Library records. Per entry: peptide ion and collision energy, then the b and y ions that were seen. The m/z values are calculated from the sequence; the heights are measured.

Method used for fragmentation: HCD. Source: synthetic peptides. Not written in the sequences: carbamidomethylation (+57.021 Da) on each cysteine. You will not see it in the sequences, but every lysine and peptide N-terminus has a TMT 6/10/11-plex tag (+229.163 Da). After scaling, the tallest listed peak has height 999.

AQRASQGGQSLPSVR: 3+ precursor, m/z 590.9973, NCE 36
175.119 746 y1+
229.640 88 y4++
274.187 66 y2+
286.182 11 y5++
293.187 132 b3++
301.207 66 b1+
328.706 33 b4++
361.219 44 y3+
372.222 55 b5++
429.266 66 b2+
436.251 77 b6++
458.272 637 y4+
464.762 66 b7++
493.272 99 b8++
514.778 11 y10++
557.302 307 b9++
558.294 44 y11++
571.356 121 y5+
600.818 999 b10++
657.360 922 b11++
658.388 417 y6+
671.863 22 y13++
705.886 66 b12++
735.892 121 y14++
743.436 22 b5+
749.402 450 b13++
786.447 88 y7+
798.936 252 b14++
843.468 143 y8+
871.495 22 b6+
900.490 373 y9+
985.538 11 b8+
1028.548 88 y10+
1113.596 22 b9+
1115.580 88 y11+
1186.617 99 y12+
1200.628 44 b10+
1313.712 55 b11+

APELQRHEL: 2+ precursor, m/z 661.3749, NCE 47
132.102 40 y1+
301.207 999 b1+
398.203 370 y3+
398.260 120 b2+
462.777 90 b6++
527.303 769 b3+
554.305 100 y4+
640.387 290 b4+
682.363 130 y5+
768.445 160 b5+
795.447 120 y6+
924.490 50 y7+
1021.543 130 y8+

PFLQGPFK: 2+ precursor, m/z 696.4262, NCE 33
376.276 230 y1+
474.291 400 b2+
523.344 30 y2+
587.375 549 b3+
620.397 370 y3+
677.418 999 y4+
715.434 619 b4+
772.456 250 b5+
805.477 370 y5+
918.561 220 y6+
1016.577 90 b7+
1065.629 100 y7+

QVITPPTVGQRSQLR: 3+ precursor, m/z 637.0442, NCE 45
175.119 549 y1+
288.203 50 y2+
358.229 919 b1+
416.262 30 y3+
422.741 20 y7++
457.297 999 b2+
472.275 30 y8++
503.294 150 y4+
570.381 480 b3+
619.852 230 y11++
670.376 50 y12++
671.429 400 b4+
726.918 20 y13++
787.453 60 y6+
844.475 40 y7+
943.543 20 y8+
1044.591 30 y9+
1141.644 60 y10+
1238.696 90 y11+
1339.744 20 y12+
1551.897 10 y14+